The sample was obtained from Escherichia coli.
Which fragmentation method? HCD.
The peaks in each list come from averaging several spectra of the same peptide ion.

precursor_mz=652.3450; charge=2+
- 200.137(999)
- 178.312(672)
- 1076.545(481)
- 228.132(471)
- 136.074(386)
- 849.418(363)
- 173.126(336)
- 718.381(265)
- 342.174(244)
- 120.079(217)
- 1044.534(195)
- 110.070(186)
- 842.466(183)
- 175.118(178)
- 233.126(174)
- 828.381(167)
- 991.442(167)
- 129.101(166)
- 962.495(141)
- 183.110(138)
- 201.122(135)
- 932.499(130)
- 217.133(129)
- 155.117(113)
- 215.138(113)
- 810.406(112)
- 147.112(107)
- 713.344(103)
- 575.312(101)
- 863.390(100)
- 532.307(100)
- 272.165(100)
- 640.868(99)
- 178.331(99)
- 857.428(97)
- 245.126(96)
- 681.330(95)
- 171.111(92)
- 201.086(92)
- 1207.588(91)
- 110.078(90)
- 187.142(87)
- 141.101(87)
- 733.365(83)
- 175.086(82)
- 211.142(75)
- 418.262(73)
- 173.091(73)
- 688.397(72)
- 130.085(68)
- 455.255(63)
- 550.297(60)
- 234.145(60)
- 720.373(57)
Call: NINIMWNALSK
Conf.: 99%
Alternatives: nothing close
PTMs: none | Elemental formula: C58H94N16O16S | Theoretical neutral mass: 1302.6754 Da | Share of listed intensity explained: 39% | Cleavages seen: 8 of 10 | Species: Escherichia coli
Identified fragments: y1 147.112; y2 234.145; y4 418.262; y5 532.307; y6 718.381; y7 849.418; y8 962.495; y9 1076.545; b2 228.132; b3 342.174; b4 455.255; y1-18 129.101; y1-17 130.085; a2 200.137